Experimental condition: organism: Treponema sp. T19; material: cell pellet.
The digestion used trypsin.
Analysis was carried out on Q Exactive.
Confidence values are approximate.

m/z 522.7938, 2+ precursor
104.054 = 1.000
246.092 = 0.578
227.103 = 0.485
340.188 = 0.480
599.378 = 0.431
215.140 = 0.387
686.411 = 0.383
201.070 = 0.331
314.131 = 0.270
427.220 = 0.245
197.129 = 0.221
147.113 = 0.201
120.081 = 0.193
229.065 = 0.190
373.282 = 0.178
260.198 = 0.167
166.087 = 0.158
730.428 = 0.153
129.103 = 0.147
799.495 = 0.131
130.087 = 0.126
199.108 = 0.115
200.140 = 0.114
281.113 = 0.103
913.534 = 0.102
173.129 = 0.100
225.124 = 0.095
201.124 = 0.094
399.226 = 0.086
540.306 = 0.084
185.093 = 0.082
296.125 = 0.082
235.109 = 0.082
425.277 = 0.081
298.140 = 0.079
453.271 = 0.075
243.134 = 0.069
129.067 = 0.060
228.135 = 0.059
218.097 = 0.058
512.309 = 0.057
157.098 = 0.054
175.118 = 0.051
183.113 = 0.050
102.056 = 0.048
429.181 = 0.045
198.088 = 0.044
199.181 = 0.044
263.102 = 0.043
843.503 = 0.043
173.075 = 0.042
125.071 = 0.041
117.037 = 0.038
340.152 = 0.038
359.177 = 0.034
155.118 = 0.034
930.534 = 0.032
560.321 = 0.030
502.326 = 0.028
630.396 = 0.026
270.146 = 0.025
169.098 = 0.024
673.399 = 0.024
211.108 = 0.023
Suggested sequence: MNISPELLK (almost certain)
Modifications: none
Theoretical neutral mass: 1043.5685 Da
Precursor error: +4.3 ppm
Matched intensity: 71%
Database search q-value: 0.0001
From protein: Aminopeptidase (HMPREF9195_01601, A0AA87NSB9)
Location: 1-9
Labelled peaks:
- y1, 147.11
- y2, 260.20
- y3, 373.28
- y4, 502.33
- y5, 599.38
- y6, 686.41
- y7, 799.50
- y8, 913.53
- b2, 246.09
- b3, 359.18
- y1-H2O, 129.10
- y1-NH3, 130.09
- b2-NH3, 229.07
- b4-NH3, 429.18
- a2, 218.10
- int(SP-CO), 157.10
- int(IS-CO), 173.13
- int(IS-H2O), 183.11
- int(SP), 185.09
- int(PE-CO), 199.11
- int(NI-CO), 200.14
- int(IS), 201.12
- int(EL-CO), 215.14
- int(EL-H2O), 225.12
- int(PE), 227.10
- int(NI), 228.14
- int(EL), 243.13
- int(PEL), 340.19
- int(ISPE), 427.22
- int(PELL), 453.27
- immonium E, 102.06
- immonium M, 104.05